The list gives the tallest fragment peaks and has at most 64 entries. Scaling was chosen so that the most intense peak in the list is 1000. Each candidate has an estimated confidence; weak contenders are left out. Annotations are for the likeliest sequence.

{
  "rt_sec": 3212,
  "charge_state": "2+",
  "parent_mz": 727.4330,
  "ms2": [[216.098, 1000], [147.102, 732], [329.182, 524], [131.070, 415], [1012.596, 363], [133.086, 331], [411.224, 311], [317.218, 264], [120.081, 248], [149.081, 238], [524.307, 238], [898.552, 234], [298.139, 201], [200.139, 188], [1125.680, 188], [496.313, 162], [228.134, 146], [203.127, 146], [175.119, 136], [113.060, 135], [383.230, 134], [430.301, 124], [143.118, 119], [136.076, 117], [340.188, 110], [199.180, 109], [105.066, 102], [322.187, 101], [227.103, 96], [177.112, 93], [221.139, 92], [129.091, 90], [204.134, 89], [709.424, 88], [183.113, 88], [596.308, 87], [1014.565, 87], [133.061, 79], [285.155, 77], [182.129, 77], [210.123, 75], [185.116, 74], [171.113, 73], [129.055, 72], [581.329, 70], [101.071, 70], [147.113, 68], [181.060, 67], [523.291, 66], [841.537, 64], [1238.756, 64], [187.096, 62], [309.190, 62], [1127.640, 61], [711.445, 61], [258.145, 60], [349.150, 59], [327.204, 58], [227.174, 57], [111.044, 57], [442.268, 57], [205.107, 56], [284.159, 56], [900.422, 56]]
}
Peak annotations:
y1 +R	175.119
y2 +F	322.187
y7	841.537
y8 +G	898.552
y9 +N	1012.596
y10 +L	1125.680
y11 +L	1238.756
b2 +SQ	216.098
b3 +L	329.182
b4 +L	442.268
b6-NH3	596.308
int(LNG)	285.155
immonium Q	101.071
immonium F	120.081
Peptide matches:
#1 SQLLNGLPPLVFR (firm, 99%)
PTMs: none | Chemical formula: C68H112N18O17 | Mass error: +4.2 ppm | Matched intensity: 33% | Cleavages seen: 7 of 12 | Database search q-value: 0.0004

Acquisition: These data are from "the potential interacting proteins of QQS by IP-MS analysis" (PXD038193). This one is from Arabidopsis thaliana. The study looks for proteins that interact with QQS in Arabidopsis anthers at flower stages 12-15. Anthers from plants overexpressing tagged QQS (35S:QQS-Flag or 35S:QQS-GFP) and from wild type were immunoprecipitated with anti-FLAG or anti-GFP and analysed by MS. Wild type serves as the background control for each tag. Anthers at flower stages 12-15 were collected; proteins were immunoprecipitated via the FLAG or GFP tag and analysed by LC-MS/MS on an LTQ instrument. Conditions of this sample: material: anthers; time: flower stage 12-15; genotype: QQS overexpression (35S:QQS-GFP); extract: anti-GFP immunoprecipitation. Digest: trypsin. Instrument used: LTQ. Fragmentation used: HCD.